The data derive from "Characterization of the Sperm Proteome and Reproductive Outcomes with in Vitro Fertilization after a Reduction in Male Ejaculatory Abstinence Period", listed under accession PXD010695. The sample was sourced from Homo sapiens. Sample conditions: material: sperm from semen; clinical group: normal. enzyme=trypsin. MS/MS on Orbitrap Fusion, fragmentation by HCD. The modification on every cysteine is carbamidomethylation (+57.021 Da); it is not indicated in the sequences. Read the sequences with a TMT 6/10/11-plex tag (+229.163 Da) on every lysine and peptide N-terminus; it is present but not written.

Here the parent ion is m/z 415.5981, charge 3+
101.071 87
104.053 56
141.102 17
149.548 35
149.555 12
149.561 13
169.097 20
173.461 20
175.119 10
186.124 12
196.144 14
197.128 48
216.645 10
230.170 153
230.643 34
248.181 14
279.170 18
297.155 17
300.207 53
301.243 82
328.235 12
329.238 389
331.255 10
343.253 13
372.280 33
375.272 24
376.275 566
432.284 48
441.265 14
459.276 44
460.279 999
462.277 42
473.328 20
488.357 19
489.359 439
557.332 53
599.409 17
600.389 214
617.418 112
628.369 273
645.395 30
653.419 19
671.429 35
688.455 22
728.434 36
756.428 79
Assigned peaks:
mz,ion
101.071,Q immonium
104.053,M immonium
141.102,internal PA-CO
169.097,internal PA
230.170,whole tag
297.155,internal PAQ
301.243,a1
329.238,b1
376.275,y1
432.284,a2
460.279,b2
489.359,y2
557.332,b3
599.409,y3-H2O
600.389,y3-NH3
617.418,y3
628.369,b4
671.429,y4-NH3
688.455,y4
728.434,a5
756.428,b5
Proposed peptide: VMPAQLK
Certainty: 0.99
Alternatives: nothing close
Modifications: only the fixed ones
Molecular formula: C51[13C]8H103N11[15N]2O13S
Share of listed intensity explained: 87%
Bonds covered: 6 of 6
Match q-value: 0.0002
Protein match: 26S proteasome non-ATPase regulatory subunit 1 (PSMD1, Q99460)
Residues: 884-890
Protein's organism: Homo sapiens
Observed mass: 1243.772 Da
Residues the ladder does not order: none